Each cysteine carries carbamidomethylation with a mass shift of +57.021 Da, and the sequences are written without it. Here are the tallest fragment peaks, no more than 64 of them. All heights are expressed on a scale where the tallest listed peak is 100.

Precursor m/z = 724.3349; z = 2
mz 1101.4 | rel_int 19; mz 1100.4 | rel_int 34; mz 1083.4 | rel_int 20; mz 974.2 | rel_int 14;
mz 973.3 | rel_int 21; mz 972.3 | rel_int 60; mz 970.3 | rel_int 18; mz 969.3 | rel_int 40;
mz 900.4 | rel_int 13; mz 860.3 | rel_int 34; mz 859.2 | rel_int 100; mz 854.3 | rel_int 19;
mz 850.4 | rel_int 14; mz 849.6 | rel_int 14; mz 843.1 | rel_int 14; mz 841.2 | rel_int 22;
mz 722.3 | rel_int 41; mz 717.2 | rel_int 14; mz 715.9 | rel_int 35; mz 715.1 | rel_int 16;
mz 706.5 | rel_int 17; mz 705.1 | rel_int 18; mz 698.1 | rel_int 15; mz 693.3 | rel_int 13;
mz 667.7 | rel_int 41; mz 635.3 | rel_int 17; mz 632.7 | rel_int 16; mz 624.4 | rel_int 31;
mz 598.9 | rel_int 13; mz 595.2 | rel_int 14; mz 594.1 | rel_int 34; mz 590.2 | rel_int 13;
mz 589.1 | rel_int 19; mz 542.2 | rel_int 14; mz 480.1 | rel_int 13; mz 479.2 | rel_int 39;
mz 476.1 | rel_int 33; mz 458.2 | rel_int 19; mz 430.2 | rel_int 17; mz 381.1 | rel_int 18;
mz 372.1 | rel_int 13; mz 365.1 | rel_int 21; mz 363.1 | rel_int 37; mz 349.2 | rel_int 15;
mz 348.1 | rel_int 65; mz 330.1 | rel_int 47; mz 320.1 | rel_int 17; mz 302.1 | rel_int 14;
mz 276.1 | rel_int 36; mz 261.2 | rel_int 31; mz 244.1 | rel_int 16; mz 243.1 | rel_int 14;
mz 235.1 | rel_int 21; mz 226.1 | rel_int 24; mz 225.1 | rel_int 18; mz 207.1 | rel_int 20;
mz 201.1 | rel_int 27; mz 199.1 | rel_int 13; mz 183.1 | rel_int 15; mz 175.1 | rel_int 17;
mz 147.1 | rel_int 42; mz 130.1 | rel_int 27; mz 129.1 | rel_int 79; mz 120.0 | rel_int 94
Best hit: [Acetyl]-ASFQIHQDMSNK
P(correct): 0.99
PTMs: acetylation on the N-terminus; Chemical formula: C61H94N18O21S; Calculated mass: 1446.6562 Da; Error: -0.6 ppm; Matched intensity: 67%; Precursor neutral mass: 1446.655 Da; Order not shown by the fragments: M9-S10
Assignments:
m/z 859.2: y7
m/z 120.0: imm. F
m/z 129.1: y1-H2O
m/z 348.1: y3 or b3
m/z 972.3: y8
m/z 330.1: b3-H2O
m/z 147.1: y1
m/z 722.3: y6
m/z 667.7: y11++
m/z 969.3: b8
m/z 479.2: y4
m/z 860.3: y7 isotope
m/z 1100.4: y9
m/z 594.1: y5
m/z 476.1: b4
m/z 261.2: y2
m/z 624.4: y10++
m/z 201.1: b2
m/z 973.3: y8 isotope
m/z 1083.4: b9-NH3 or y9-NH3
m/z 589.1: b5
m/z 854.3: b7
m/z 458.2: b4-H2O
m/z 1101.4: y9 isotope
m/z 970.3: b8 isotope
m/z 430.2: y7++
m/z 320.1: a3
m/z 244.1: y2-NH3
m/z 715.1: p-H2O++
m/z 183.1: b2-H2O
m/z 243.1: y2-H2O
m/z 595.2: y5 isotope
m/z 480.1: y4 isotope

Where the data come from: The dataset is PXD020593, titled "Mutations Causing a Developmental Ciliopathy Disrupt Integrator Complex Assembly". Species listed for the study: Drosophila melanogaster and Homo sapiens. Digested with trypsin. Note that the instrument was Orbitrap Fusion. Fragment m/z values are accurate only to about 0.5.